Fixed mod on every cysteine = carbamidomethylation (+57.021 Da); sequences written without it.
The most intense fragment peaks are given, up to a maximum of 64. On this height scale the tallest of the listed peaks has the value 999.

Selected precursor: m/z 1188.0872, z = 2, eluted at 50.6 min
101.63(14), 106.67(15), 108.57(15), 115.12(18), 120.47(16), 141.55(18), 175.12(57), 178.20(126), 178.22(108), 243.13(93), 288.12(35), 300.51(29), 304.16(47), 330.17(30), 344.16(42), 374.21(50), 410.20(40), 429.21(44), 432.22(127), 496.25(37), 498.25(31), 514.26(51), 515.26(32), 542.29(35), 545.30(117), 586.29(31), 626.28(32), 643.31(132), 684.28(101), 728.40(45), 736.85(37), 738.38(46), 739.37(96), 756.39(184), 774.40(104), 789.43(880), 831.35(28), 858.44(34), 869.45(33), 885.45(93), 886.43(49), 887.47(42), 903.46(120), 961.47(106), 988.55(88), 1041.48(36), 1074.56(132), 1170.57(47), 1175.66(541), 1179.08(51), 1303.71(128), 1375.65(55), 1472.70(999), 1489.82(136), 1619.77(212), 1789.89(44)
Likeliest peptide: LESQQGLFPGEDLGDPFLQER
Confidence: confident
Chemical formula: C105H159N27O36; Mass error: +6.6 ppm; Bonds covered: 14 of 20; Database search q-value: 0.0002; Measured neutral mass: 2374.160 Da; Order taken from the database: L1-E2, G10-D12, G14-D15, P16-F17
Interpreted peaks: [(1472.70, "y13"), (789.43, "y6"), (1619.77, "y14"), (756.39, "b7"), (1074.56, "y9"), (643.31, "b6"), (432.22, "y3"), (903.46, "b8"), (545.30, "y4"), (961.47, "y8"), (885.45, "b8-H2O"), (243.13, "b2"), (175.12, "y1"), (1375.65, "y12"), (1179.08, "precursor-H2O 2+"), (886.43, "b8-NH3"), (304.16, "y2"), (738.38, "b7-H2O"), (728.40, "a7"), (344.16, "int SQQ"), (736.85, "y13 2+"), (626.28, "b6-NH3"), (586.29, "b5"), (330.17, "b3")]

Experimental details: Recorded for this sample: run type: standard; material: synthetic tryptic peptide pool. Spectra were acquired by HCD fragmentation; the instrument was Orbitrap Fusion ETD. The sample consists of synthetic peptides.